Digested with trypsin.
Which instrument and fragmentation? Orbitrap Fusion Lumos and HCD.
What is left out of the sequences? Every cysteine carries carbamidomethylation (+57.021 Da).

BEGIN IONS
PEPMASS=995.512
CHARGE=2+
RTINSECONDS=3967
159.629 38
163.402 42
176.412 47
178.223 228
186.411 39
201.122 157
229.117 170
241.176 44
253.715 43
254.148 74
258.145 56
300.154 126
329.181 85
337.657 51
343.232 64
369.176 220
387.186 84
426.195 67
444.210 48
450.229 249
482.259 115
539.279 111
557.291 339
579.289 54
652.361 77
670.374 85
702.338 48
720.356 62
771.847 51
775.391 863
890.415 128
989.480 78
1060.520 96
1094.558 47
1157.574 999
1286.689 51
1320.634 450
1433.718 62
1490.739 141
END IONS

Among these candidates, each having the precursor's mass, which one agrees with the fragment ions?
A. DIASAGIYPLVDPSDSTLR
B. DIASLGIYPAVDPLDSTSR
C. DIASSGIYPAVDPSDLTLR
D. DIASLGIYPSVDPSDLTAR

B
Matched ions (b and y): 6 for A, 15 for B, 3 for C and 11 for D.

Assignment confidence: 99%
Peak identities: y11 (1157.574); y7 (775.391); y12 (1320.634); b6 (557.291); y4 (450.229); b4-H2O (369.176); b2 (229.117); a2 (201.122); y14 (1490.739); y8 (890.415); b3 (300.154); b5-H2O (482.259); b6-H2O (539.279); y10 (1060.520); b7 (670.374); int(ASLG) (329.181); b4 (387.186); y9 (989.480); b7-H2O (652.361); y13 (1433.718); int(SLG) (258.145); y11^2 (579.289)